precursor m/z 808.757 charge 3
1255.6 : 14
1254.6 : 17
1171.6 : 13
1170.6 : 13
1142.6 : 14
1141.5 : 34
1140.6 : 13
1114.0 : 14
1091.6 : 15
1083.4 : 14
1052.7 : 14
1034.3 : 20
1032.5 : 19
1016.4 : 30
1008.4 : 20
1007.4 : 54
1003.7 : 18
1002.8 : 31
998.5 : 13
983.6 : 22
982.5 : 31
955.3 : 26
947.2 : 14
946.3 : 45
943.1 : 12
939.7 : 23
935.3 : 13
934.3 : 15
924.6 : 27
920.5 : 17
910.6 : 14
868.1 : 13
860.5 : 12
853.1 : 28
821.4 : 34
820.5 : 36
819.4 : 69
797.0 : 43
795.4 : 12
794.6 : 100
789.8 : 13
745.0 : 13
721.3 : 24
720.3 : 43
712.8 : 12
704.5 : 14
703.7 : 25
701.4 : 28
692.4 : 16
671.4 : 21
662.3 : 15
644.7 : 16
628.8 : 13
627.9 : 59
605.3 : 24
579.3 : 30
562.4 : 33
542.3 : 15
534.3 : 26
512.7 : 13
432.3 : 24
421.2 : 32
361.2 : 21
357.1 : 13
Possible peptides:
- [+26.0157]-KGETLADTISVISTYVDAIVM[+15.9949]R (50%)
Marked peaks: {"y3": 421.2, "y4": 534.3, "y9^2": 542.3, "b11-H2O^2": 562.4, "y5": 605.3, "b12^2": 627.9, "b13^2": 671.4, "y12^2": 692.4, "y6": 720.3, "y6 isotope": 721.3, "b15-H2O^2": 794.6, "y7": 819.4, "y7 isotope": 820.5, "b16^2": 853.1, "b17^2": 910.6, "b18^2": 946.3, "y8": 982.5, "y8 isotope": 983.6, "b19^2": 1002.8, "y9": 1083.4, "b11": 1141.5, "b11 isotope": 1142.6, "y10": 1170.6, "b12": 1254.6, "b12 isotope": 1255.6}

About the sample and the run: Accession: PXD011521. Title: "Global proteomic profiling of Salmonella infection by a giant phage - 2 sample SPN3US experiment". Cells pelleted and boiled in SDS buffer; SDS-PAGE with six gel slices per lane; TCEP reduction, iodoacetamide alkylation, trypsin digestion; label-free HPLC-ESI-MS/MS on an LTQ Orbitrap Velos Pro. The protease used was trypsin. Recorded on LTQ Orbitrap Velos. Expect fragment mass errors of up to 0.5 m/z.